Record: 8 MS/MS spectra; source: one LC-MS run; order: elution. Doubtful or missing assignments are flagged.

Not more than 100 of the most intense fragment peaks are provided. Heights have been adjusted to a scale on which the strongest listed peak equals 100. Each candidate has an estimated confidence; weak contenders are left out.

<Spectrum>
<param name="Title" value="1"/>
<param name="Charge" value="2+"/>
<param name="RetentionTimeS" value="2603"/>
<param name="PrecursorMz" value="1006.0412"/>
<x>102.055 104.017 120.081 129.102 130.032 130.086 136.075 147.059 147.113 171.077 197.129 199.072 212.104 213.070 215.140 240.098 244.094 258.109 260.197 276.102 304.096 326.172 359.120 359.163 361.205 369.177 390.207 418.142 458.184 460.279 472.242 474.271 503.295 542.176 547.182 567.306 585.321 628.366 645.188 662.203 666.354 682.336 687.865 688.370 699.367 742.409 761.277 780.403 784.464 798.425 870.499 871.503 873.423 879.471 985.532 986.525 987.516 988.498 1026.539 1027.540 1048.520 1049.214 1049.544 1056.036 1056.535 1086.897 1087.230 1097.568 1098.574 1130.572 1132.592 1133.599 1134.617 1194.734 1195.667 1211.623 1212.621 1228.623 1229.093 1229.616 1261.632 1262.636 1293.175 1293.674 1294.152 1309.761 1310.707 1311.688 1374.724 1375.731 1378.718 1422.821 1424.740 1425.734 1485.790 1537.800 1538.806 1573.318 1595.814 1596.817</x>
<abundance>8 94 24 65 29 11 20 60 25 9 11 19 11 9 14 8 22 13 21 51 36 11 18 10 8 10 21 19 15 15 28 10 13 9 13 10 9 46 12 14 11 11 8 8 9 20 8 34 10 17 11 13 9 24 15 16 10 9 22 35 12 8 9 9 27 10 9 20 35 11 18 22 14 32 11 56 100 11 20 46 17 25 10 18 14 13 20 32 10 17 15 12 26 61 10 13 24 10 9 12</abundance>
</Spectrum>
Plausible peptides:
1) LTEQLNVNAFVNYINTR as its M+2 isotope, strong, 90%
Fragment assignments: y3 +NTR 390.207, y4 +I 503.295, y5 +Y 666.354, y6 +N 780.403, y7 +V 879.471, y8 +F 1026.539, y9 +A 1097.568, y10 +N 1211.623, y11 +V 1310.707, y12 +N 1424.740, y13 +L 1537.800, b2 +LT 215.140, b4 +EQ 472.242, b5 +L 585.321, b6 +N 699.367, b7 +V 798.425, b10 +NAF 1130.572, y11-NH3 1293.674, b2-H2O 197.129, b3-H2O 326.172, b5-H2O 567.306, b6-NH3 682.336, b11-NH3 1212.621, imm E 102.055, imm F 120.081, imm Y 136.075, y8 isotope 1027.540, y9 isotope 1098.574, y12 isotope 1425.734, y13 isotope 1538.806

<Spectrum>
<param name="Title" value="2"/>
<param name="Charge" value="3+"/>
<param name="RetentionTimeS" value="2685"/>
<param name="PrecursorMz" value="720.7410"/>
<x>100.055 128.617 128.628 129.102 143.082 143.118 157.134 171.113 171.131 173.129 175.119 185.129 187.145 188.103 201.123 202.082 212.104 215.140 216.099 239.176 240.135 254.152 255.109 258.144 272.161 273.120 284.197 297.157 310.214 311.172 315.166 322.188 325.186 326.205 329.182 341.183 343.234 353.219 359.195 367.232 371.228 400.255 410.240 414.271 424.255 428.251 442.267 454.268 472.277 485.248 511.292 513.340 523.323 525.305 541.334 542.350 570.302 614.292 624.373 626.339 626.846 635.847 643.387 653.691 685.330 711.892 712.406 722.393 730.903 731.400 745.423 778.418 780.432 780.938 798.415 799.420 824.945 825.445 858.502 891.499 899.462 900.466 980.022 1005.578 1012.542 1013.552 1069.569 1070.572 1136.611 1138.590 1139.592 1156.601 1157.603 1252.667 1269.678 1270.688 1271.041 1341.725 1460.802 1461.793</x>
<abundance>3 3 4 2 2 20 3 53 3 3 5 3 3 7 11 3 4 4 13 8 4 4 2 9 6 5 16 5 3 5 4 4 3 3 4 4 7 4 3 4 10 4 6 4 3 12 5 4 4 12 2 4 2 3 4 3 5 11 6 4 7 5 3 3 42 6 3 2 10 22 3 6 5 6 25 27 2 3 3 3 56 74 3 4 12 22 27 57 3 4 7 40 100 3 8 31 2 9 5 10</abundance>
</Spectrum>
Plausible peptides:
1) NTGLTIVPLNMFLNDKGLAK as its M+1 isotope, moderate, 70%
Fragment assignments: y7 745.423, y8 +L 858.502, y9 +F 1005.578, y10 +M 1136.611, y13 +PLN 1460.802, y13++ 730.903, y14++ +V 780.432, b2 +NT 216.099, b3 +G 273.120, y1-H2O 129.102, y2-NH3 201.123, y4-NH3 371.228, y13-NH3++ 722.393, b3-H2O 255.109, a2 188.103, y13++ isotope 731.400, y14++ isotope 780.938

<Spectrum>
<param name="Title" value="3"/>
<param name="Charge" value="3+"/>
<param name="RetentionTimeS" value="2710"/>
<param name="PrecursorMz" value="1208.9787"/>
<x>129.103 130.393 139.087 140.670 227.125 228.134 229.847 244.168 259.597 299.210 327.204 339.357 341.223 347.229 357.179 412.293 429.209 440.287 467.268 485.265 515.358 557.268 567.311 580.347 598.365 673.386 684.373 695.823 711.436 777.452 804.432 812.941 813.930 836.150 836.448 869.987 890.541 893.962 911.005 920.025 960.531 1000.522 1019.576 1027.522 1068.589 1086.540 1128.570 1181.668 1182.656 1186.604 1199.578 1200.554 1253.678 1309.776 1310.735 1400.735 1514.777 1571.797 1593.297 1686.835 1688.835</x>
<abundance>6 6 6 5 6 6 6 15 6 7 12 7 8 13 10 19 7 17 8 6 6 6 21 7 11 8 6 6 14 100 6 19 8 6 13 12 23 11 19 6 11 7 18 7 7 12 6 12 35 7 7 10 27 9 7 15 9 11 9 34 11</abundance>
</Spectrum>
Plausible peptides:
1) VGLGLSAINDKLGASNNITVN[+0.9840]GNFAYELPLGYVTK as its M+1 isotope, strong, 85%
Fragment assignments: y3 +VTK 347.229, y5 +GY 567.311, y7 +PL 777.452, y8 +L 890.541, y9 +E 1019.576, y10 +Y 1182.656, y11 +A 1253.678, y12 +F 1400.735, y13 +N 1514.777, y14 +G 1571.797, y15 +N[+0.9840] 1686.835, y18++ +ITV 1000.522, b4 327.204, b5 +L 440.287, b7 +SA 598.365, b8 +I 711.436, b11 +NDK 1068.589, b12 +L 1181.668, b17++ 812.941, b2-H2O 139.087, b7-H2O 580.347, b17-NH3++ 804.432, b19-H2O++ 911.005, b20-H2O++ 960.531, a2 129.103, a4 299.210, a5 412.293, internal IN 228.134, internal SNNI 429.209

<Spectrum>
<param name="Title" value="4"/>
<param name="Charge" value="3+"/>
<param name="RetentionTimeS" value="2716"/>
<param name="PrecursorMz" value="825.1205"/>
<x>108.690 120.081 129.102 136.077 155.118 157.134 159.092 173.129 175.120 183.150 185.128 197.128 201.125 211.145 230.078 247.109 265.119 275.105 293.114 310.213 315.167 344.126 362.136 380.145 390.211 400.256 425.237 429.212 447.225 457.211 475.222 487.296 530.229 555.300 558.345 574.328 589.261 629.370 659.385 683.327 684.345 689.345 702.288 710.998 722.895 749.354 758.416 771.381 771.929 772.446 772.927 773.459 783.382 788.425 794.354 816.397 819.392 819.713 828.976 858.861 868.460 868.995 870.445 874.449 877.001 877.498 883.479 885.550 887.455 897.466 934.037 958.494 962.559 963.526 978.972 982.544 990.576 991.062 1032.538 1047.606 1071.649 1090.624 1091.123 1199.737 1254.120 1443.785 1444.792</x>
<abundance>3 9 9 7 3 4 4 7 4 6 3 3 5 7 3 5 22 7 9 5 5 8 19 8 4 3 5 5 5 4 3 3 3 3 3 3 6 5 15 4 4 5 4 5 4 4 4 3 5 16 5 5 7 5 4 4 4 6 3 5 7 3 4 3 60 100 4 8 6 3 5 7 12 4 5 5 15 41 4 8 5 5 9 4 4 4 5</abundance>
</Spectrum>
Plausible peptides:
1) EYSIGGIPIVDEEGKLIGIVTNR as its M+1 isotope, strong, 90%
Fragment assignments: y1 +R 175.120, y3 +TN 390.211, y6 +GIV 659.385, y8 +LI 885.550, y13 1443.785, y14++ +V 771.929, y16++ +PI 877.001, y21++ 1090.624, b2 +EY 293.114, b3 +S 380.145, b2-H2O 275.105, b3-H2O 362.136, b4-H2O 475.222, b6-H2O 589.261, a2 265.119, internal PIV 310.213, internal EGK 315.167, internal PIVDEE 683.327, imm Y 136.077, y16++ isotope 877.498, y21++ isotope 1091.123, y13 isotope 1444.792

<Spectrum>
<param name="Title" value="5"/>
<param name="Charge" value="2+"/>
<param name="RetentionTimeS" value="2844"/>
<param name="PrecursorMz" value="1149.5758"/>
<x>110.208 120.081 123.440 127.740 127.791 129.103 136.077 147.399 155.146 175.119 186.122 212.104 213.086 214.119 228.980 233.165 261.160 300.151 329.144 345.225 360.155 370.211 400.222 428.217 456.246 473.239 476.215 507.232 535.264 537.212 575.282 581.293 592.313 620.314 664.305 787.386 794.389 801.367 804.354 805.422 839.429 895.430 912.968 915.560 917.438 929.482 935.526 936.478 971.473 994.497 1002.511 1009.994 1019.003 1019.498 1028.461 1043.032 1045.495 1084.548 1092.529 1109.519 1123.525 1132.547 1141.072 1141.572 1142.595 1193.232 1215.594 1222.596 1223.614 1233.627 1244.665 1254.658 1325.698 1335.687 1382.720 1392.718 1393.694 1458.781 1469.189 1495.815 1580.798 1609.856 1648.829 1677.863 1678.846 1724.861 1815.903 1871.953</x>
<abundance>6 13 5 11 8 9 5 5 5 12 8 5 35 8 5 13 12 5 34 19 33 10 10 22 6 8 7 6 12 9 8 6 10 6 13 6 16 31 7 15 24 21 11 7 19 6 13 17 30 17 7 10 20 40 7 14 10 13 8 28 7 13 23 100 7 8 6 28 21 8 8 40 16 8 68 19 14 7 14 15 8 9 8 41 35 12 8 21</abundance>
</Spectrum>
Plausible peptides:
1) LFPDFPTSGIIDVTGYNDGLR as its M+1 isotope, very strong, 99%
Fragment assignments: y1 +R 175.119, y3 +GL 345.225, y7 794.389, y8 +T 895.430, y9 +V 994.497, y10 +D 1109.519, y11 +I 1222.596, y12 +I 1335.687, y13 +G 1392.718, y15 +TS 1580.798, y16 +P 1677.863, y16++ 839.429, y17++ +F 912.968, y19++ +PD 1019.003, y20++ +F 1092.529, b2 +LF 261.160, b4 +PD 473.239, b5 +F 620.314, y19-H2O++ 1009.994, a2 233.165, a5 592.313, internal FPD 360.155, internal PTSGI 456.246, imm F 120.081, imm Y 136.077, y19++ isotope 1019.498

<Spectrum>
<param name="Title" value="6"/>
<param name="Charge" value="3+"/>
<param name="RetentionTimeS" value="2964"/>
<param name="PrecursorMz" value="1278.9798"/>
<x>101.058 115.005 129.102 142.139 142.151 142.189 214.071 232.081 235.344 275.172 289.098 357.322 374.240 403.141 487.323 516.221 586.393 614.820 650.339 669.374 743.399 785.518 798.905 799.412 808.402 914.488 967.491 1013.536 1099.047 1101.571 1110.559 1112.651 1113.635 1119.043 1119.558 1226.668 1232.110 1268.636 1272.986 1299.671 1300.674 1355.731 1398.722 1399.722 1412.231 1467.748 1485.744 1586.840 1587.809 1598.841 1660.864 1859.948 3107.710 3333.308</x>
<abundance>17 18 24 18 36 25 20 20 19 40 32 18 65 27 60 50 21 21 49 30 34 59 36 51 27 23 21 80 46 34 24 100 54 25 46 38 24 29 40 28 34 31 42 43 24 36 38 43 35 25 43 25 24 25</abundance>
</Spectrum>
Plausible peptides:
1) LGNREVSSAVSQAVSEMLTNYLEENPDDAKVIVQK as its M+1 isotope, moderate, 70%
2) LGNREVSSAVSQAVSEMLTN[+0.9840]YLEENPDDAKVIVQK, very weak, 10%
3) LGNREVSSAVSQAVSEMLTNYLEEN[+0.9840]PDDAKVIVQK, very weak, 10%
The 1 Da shift has two readings: isotope or deamidation.
Fragment assignments for the first candidate: y2 +QK 275.172, y3 +V 374.240, y4 +I 487.323, y5 +V 586.393, y7 +AK 785.518, y10 +PDD 1112.651, y11 +N 1226.668, y12 +E 1355.731, y14++ +LE 799.412, y19++ 1110.559, b6 669.374, b10 1013.536, b12++ +SQ 614.820, b13 +A 1299.671, b13++ 650.339, b14 +V 1398.722, b15 +S 1485.744, b15++ 743.399, b21++ 1119.043, y1-H2O 129.102, y19-H2O++ 1101.571, b15-H2O 1467.748, b16-H2O++ 798.905, precursor-NH3+++ 1272.986, b13 isotope 1300.674, b14 isotope 1399.722

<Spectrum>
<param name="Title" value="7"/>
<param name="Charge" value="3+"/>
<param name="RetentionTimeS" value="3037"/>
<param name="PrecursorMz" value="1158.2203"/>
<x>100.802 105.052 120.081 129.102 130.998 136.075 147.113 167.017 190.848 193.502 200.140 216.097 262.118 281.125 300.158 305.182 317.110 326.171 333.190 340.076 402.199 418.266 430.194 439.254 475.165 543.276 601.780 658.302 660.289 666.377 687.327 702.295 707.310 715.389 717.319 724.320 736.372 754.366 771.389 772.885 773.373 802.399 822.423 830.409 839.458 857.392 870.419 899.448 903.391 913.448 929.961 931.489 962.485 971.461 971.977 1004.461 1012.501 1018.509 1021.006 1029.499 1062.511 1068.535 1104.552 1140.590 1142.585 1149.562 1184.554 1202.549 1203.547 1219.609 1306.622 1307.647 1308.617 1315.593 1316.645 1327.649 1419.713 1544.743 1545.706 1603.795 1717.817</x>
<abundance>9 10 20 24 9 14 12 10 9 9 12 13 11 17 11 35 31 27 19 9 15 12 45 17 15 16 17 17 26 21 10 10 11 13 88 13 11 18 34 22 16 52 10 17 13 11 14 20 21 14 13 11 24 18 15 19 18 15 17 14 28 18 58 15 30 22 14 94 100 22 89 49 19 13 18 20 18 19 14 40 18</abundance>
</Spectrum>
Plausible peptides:
1) SDNILDLQYFGEFGGVNPSISDSSTYTFISAK, very strong, 99%
Fragment assignments: y1 +K 147.113, y3 +SA 305.182, y4 +I 418.266, y6 +TF 666.377, y10 1104.552, y12 +SD 1306.622, y13 +I 1419.713, y15 +PS 1603.795, y15++ 802.399, y16 +N 1717.817, b3 +SDN 317.110, b4 +I 430.194, b5 +L 543.276, b6 +D 658.302, b7 +L 771.389, b8 +Q 899.448, b9 +Y 1062.511, y1-H2O 129.102, y2-H2O 200.140, y11-NH3 1202.549, y11-NH3++ 601.780, b7-NH3 754.366, a4 402.199, internal FGG 262.118, imm F 120.081, imm Y 136.075, y11-NH3 isotope 1203.547

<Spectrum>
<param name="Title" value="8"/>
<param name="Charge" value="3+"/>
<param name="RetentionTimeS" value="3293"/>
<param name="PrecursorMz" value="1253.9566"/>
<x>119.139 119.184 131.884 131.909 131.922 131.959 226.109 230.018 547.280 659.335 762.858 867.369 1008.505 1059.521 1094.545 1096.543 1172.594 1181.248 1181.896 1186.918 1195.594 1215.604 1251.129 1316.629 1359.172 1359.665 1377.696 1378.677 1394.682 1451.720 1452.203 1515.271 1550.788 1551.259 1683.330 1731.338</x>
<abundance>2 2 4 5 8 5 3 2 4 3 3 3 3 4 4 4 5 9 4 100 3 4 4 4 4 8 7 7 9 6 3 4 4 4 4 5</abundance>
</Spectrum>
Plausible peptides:
1) LSPPTYAQIASEAALETPNSYFTNVIEEYVERR as its M+1 isotope, moderate, 65%
2) LSPPTYAQ[+0.9840]IASEAALETPNSYFTNVIEEYVERR, very weak, 20%
The 1 Da shift has two readings: isotope or deamidation.
Fragment assignments for the first candidate: y8++ 547.280, y16++ 1008.505, y20++ 1215.604, y21++ +A 1251.129, y23++ +SE 1359.172, y24++ +A 1394.682, y26++ +QI 1515.271, y27++ +A 1550.788, y30++ +PTY 1731.338, y31+++ +P 1186.918, b6 659.335, y23++ isotope 1359.665

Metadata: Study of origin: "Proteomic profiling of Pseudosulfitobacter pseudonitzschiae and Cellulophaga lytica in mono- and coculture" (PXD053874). Species in the dataset: Cellulophaga lytica and Pseudosulfitobacter pseudonitzschiae. Recorded for this sample: material: cells from agar colonies; medium: RMAR agar (1.2% agar). Digestion enzyme: trypsin. The measurements used Orbitrap Exploris 480 as the mass spectrometer and HCD for fragmentation.